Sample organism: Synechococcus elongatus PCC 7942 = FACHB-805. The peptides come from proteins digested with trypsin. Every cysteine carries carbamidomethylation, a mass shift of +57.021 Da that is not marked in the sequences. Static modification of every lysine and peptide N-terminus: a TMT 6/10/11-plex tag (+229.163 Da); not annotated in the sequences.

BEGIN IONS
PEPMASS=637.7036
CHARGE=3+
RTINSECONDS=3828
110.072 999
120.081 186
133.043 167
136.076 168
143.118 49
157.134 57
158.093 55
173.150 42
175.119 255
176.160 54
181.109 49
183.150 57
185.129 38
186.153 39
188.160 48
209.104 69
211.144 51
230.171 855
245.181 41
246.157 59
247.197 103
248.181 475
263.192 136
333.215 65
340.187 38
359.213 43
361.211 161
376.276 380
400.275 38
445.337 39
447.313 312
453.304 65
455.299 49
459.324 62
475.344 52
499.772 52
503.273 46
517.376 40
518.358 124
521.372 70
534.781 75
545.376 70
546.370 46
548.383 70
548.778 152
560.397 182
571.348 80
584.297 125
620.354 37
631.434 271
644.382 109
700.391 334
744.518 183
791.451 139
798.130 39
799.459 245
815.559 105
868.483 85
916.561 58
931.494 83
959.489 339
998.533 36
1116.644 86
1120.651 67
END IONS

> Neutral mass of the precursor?
1910.089 Da, calculated as (m/z − 1.00728) × 3.

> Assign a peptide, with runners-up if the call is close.
MPIEVCHALAIAK
Probability: 99%
Other candidates: none in contention

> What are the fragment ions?
y1+ 376.28, y2+ 447.31, y3+ 560.40, y4+ 631.43, y5+ 744.52, y6+ 815.56, b1+ 361.21, b3+ 571.35, b4+ 700.39, b5+ 799.46, b6+ 959.49, b7++ 548.78, b8++ 584.30, a1+ 333.22, a6+ 931.49, internal AL-CO 157.13, internal HA-CO 181.11, internal PI-CO 183.15, internal AL 185.13, internal HA 209.10, internal PI 211.14, internal PIE 340.19, immonium H 110.07, immonium C(cam) 133.04, tag ion 230.17

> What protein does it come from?
Fumarate hydratase class II (fumC, Q31PI2), residues 43 to 55.

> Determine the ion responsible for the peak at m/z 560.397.
m/z 560.397: y3+, the last 3 residues (IAK), charge 1+.